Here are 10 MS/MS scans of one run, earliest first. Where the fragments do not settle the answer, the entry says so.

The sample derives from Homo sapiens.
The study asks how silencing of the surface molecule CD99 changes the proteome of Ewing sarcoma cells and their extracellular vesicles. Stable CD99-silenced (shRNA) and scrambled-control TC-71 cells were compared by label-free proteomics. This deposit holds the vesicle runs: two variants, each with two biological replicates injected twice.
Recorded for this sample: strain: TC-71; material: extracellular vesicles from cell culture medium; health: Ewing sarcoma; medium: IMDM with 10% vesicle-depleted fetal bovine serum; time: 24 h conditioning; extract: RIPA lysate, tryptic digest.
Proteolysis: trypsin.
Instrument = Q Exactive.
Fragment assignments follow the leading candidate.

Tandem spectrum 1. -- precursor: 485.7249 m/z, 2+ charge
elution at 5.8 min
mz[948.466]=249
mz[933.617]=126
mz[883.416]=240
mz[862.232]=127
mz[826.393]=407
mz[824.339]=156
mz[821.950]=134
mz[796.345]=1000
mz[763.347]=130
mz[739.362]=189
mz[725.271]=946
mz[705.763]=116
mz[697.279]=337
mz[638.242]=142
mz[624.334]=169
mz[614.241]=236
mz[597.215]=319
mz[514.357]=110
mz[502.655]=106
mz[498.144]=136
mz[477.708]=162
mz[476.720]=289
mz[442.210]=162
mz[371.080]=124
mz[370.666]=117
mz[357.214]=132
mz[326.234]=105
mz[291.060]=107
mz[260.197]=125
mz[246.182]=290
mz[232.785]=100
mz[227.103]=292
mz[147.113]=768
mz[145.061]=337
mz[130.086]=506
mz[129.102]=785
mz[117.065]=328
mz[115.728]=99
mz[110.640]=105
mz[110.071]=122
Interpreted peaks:
147.113	y1 +K
246.182	y2 +V
624.334	y5 +E[+21.9819]VQ
739.362	y6 +D
826.393	y7 +S
883.416	y8 +G
442.210	y8 2+
145.061	b2 +SG
498.144	b5 +SDE[+21.9819]
597.215	b6 +V
725.271	b7 +Q
824.339	b8 +V
129.102	y1-H2O
130.086	y1-NH3
357.214	y3-NH3
117.065	a2
697.279	a7
796.345	a8
476.720	parent-H2O 2+
Best match: SGSDEVQVK + a sodium ion in place of a proton (+21.982 Da) (site open) (confidence 90%)
From protein: Complement C3 (C3, Q2UVX4)

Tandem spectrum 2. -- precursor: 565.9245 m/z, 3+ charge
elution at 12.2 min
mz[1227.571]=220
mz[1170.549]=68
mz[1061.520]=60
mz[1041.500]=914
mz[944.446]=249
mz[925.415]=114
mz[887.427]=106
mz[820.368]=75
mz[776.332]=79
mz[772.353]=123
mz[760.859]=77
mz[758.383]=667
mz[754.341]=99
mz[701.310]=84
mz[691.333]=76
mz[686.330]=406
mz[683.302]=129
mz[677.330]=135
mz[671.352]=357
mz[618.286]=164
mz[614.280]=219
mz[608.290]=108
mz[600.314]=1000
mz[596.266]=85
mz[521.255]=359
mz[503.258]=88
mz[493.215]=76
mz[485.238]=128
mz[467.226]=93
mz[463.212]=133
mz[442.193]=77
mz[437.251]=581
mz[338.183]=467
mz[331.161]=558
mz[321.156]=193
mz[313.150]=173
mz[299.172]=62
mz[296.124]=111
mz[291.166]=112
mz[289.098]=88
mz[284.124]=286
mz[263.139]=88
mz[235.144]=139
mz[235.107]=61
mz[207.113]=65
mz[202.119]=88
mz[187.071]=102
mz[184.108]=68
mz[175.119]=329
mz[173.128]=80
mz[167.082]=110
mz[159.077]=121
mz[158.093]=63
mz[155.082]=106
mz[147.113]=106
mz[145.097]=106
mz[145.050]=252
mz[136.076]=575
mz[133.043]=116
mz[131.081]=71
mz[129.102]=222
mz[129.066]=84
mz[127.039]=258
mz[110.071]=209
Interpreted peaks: nothing assigned
Best match: none found

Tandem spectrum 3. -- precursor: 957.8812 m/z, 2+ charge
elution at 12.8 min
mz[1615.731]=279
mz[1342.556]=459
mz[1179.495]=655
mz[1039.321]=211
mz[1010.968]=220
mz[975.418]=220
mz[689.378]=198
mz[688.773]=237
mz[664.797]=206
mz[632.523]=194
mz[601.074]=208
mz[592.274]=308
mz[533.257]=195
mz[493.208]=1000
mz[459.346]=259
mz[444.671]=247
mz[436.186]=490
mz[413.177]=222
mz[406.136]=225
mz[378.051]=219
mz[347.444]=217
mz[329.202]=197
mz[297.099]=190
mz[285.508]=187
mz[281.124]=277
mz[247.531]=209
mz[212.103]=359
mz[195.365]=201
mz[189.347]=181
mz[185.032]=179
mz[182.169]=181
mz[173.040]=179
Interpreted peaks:
493.208	y3 +C[+57.0215]E[+57.0215]K
592.274	y4 +V
1179.495	y10
1342.556	y11 +Y
212.103	b2 +NP
413.177	b4 +SN
975.418	y8-H2O
281.124	b3-H2O
Best match: NPSNC[+57.0215]YGEESNAVC[+57.0215]E[+57.0215]K (confidence 35%)

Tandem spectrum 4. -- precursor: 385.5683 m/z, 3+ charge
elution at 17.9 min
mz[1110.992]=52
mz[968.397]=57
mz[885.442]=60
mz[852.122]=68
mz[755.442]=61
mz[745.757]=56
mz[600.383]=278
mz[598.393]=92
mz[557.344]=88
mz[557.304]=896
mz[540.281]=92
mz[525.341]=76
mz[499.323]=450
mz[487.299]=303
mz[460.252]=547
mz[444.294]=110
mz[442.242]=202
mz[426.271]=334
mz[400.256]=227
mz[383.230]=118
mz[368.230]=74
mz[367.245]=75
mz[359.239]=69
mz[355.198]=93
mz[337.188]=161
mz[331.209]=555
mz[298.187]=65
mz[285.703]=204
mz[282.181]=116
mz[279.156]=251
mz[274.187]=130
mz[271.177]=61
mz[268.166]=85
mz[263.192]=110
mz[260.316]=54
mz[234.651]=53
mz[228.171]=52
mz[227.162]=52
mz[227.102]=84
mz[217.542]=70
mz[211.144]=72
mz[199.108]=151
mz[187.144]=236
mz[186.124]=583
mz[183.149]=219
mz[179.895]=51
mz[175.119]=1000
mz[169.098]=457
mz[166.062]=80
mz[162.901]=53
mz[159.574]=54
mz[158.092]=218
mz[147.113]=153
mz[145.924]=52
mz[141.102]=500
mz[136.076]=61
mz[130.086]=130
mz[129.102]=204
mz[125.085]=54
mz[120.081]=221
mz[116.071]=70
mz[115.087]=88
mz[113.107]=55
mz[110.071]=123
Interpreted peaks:
175.119	y1 +R
274.187	y2 +V
331.209	y3 +G
460.252	y4 +E
557.304	y5 +P
279.156	y5 2+
755.442	y7 +VV
400.256	b3 +[+57.0215]-TLK
499.323	b4 +V
598.393	b5 +V
158.092	y1-NH3
442.242	y4-H2O
540.281	y5-NH3
383.230	b3-NH3
199.108	int PE-CO
227.102	int PE
228.171	int KV
Best match: [+57.0215]-TLKVVPEGVR (confidence 65%) or TLK[+57.0215]VVPEGVR (confidence 5%)
Positional isomers that this scan does not fully resolve.

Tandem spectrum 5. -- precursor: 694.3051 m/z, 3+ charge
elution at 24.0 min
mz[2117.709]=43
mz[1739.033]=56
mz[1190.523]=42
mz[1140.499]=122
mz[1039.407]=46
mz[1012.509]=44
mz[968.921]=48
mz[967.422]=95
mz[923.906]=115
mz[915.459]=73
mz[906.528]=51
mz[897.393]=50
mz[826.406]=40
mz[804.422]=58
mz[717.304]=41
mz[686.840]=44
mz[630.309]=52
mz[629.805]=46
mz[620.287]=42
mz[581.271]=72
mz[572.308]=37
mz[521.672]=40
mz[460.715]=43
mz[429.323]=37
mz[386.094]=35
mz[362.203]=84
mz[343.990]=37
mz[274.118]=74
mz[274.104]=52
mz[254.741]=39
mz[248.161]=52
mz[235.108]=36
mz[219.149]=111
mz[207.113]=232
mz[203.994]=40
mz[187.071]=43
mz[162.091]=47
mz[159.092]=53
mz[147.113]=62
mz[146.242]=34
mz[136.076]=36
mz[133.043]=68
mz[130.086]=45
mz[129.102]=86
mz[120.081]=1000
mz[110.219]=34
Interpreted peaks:
147.113	y1 +K
248.161	y2 +T
362.203	y3 +N
804.422	y7
717.304	y12 2+
923.906	y16 2+
967.422	y17 2+ +S
235.108	b2 +FS
129.102	y1-H2O
130.086	y1-NH3
572.308	y5-NH3
274.118	b3-H2O
207.113	a2
187.071	int GE
274.104	int SGE
120.081	imm. F
133.043	imm. C(cam)
Best match: FSGELNNEGC[+57.0215]FSQQVNTK, carrying a sodium ion in place of a proton (+21.982 Da) at an undetermined site (confidence 40%)

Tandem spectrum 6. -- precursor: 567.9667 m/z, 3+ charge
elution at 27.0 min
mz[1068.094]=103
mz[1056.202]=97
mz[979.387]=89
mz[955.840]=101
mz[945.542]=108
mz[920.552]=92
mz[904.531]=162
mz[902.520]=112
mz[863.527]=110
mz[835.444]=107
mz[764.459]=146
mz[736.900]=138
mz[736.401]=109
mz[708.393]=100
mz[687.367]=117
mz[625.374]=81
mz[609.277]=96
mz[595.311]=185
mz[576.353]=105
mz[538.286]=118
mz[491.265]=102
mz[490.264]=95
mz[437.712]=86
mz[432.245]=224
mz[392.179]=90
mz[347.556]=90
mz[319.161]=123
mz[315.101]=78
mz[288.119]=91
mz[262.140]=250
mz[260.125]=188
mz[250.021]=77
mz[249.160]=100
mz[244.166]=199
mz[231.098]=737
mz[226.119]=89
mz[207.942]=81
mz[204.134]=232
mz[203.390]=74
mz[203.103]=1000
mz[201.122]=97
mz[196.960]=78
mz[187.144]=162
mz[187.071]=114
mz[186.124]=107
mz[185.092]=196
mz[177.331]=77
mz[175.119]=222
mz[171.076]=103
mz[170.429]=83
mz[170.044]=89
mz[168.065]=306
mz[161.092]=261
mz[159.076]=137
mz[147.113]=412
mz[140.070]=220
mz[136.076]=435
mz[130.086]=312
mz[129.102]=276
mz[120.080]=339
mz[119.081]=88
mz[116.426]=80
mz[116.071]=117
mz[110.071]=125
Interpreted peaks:
147.113	y1 +K
319.161	y2 +D[+57.0215]
432.245	y3 +L
595.311	y4 +Y
708.393	y5 +I
920.552	y7 +VL
736.401	y12 2+
491.265	y12 3+
231.098	b2 +TE
129.102	y1-H2O
130.086	y1-NH3
203.103	a2
110.071	imm. H
136.076	imm. Y
736.900	y12 2+ isotope
Best match: TEVSNNHVLIYLD[+57.0215]K (confidence 65%)

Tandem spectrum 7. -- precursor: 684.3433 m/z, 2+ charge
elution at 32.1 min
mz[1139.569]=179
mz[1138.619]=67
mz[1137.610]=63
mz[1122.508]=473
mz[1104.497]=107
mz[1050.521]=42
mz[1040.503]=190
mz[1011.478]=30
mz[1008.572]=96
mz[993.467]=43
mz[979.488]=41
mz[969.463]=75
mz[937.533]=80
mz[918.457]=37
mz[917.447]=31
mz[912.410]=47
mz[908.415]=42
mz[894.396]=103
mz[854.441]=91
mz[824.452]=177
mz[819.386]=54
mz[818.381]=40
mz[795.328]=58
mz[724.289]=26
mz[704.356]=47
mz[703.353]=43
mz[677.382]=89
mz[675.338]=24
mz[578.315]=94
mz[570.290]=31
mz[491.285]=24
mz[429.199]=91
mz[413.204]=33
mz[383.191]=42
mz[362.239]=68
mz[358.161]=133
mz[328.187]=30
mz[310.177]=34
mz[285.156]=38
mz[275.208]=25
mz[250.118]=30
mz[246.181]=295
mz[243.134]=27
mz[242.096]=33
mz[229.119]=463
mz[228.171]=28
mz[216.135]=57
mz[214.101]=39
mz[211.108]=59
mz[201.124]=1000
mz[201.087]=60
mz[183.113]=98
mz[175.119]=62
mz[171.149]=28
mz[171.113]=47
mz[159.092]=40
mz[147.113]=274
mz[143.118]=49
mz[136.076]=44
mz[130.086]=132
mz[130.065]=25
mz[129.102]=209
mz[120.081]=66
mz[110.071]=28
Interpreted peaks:
147.113	y1 +K
246.181	y2 +V
383.191	y3 +D[+21.9819]
854.441	y7
969.463	y8 +D
1040.503	y9 +A
1139.569	y10 +V
570.290	y10 2+
229.119	b2 +EV
328.187	b3 +V
1122.508	b10
129.102	y1-H2O
130.086	y1-NH3
228.171	y2-H2O
211.108	b2-H2O
310.177	b3-H2O
1104.497	b10-H2O
201.124	a2
675.338	parent-H2O 2+
143.118	int VA-CO
171.113	int VA
159.092	imm. W
Best match: EVVADSVWVDVK, carrying a sodium ion in place of a proton (+21.982 Da) at an undetermined site (confidence 90%)

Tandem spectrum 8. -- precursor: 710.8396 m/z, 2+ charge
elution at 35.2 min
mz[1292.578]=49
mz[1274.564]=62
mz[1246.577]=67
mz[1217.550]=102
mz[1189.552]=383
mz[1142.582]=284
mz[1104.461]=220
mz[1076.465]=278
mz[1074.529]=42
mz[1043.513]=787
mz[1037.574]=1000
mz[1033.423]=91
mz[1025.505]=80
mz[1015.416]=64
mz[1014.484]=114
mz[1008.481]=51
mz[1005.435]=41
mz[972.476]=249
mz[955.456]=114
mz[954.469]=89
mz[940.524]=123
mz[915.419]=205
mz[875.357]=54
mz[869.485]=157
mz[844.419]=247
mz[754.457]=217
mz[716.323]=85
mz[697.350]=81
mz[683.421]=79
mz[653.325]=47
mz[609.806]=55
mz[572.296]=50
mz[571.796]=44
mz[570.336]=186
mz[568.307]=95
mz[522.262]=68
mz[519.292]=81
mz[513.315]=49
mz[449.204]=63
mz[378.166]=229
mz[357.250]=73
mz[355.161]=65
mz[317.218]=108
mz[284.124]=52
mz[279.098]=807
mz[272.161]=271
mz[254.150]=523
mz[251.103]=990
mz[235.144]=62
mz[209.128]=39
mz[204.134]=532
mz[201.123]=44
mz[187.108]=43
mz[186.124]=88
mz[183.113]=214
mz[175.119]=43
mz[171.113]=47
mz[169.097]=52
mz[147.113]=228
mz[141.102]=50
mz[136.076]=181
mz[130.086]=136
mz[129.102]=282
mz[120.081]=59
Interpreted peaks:
147.113	y1 +K
204.134	y2 +G
317.218	y3 +L
697.350	y7
844.419	y8 +F
972.476	y9 +Q
1043.513	y10 +A
522.262	y10 2+
1142.582	y11 +V
571.796	y11 2+
653.325	y12 2+ +Y
279.098	b2 +DY
378.166	b3 +V
449.204	b4 +A
875.357	b7 +QFE[+21.9819]
1033.423	b9 +AS
1104.461	b10 +A
1217.550	b11 +L
1274.564	b12 +G
129.102	y1-H2O
130.086	y1-NH3
186.124	y2-H2O
187.108	y2-NH3
954.469	y9-H2O
955.456	y9-NH3
1025.505	y10-H2O
1015.416	b9-H2O
251.103	a2
1005.435	a9
1076.465	a10
1189.552	a11
1246.577	a12
171.113	int VA
254.150	int SAL-H2O
272.161	int SAL
120.081	imm. F
136.076	imm. Y
572.296	y11 2+ isotope
Best match: DYVAQFEASALGK + a sodium ion in place of a proton (+21.982 Da) (site open) (confidence 90%)
From protein: Apolipoprotein A-I (APOA1, P15497)

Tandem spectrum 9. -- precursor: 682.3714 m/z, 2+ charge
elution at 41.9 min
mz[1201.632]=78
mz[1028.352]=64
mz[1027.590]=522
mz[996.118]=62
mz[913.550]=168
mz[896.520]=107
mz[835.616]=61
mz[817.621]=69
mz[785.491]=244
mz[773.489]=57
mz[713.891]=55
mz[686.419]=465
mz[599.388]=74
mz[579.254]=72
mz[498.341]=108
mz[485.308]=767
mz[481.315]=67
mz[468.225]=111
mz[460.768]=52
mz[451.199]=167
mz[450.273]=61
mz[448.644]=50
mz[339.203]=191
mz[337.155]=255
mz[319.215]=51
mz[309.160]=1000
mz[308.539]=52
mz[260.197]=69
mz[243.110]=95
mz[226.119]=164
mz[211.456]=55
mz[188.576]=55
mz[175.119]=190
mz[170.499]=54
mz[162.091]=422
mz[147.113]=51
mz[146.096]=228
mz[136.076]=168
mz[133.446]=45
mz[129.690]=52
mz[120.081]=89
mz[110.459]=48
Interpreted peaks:
175.119	y1 +R
498.341	y4 +PLL
599.388	y5 +T
686.419	y6 +S
785.491	y7 +V
913.550	y8 +Q
1027.590	y9 +N
337.155	b2 +[+26.0157]-FY
451.199	b3 +N
579.254	b4 +Q
481.315	y4-NH3
896.520	y8-NH3
146.096	a1
309.160	a2
243.110	int NQ
120.081	imm. F
136.076	imm. Y
Best match: [+26.0157]-FYNQVSTPLLR (confidence 85%)
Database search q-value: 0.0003
From protein: Inter-alpha-trypsin inhibitor heavy chain H2 (ITIH2, P19823)
Order not shown by the fragments: F1-Y2, P8-L10

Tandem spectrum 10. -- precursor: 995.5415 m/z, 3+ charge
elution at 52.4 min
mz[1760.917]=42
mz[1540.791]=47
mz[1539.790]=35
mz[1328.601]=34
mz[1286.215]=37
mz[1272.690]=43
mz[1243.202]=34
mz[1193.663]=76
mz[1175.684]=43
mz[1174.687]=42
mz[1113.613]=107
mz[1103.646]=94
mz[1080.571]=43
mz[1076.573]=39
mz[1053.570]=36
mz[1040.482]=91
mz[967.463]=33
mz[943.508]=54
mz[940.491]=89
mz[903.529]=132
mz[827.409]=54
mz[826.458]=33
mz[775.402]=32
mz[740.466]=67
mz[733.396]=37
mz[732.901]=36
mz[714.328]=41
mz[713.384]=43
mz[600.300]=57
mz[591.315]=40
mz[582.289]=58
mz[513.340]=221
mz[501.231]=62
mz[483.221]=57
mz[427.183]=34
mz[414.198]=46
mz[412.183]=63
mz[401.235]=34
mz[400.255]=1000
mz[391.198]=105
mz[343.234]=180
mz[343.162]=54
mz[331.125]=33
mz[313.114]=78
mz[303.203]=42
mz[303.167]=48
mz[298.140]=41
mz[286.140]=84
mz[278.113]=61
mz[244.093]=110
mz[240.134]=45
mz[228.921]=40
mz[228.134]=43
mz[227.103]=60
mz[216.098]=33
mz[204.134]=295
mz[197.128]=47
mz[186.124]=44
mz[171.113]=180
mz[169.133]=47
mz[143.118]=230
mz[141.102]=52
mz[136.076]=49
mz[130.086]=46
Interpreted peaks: nothing assigned
Best match: unassigned